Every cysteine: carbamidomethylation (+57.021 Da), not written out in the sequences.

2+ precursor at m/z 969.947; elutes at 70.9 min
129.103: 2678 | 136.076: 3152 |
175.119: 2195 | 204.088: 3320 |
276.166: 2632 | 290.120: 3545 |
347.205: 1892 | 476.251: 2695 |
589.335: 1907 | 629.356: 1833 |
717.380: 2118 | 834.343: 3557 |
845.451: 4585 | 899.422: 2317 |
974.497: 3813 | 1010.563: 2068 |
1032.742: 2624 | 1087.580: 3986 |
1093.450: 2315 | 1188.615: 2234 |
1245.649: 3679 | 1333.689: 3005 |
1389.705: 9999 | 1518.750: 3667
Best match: SAMMEGSGTLEQQLEATR
Probability correct: 99%
Formula: C77H131N23O31S2; Monoisotopic mass: 1937.8823 Da; Bond coverage: 14 of 17; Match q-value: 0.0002; Precursor neutral mass: 1937.879 Da
Ions assigned: 1389.705 = y13, 845.451 = y7, 1087.580 = y9, 974.497 = y8, 1245.649 = y11, 1518.750 = y14, 290.120 = b3, 476.251 = y4, 276.166 = y2, 1188.615 = y10, 175.119 = y1, 717.380 = y6, 589.335 = y5, 347.205 = y3

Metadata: For digestion, trypsin was used. The measurements were made on Q Exactive HF.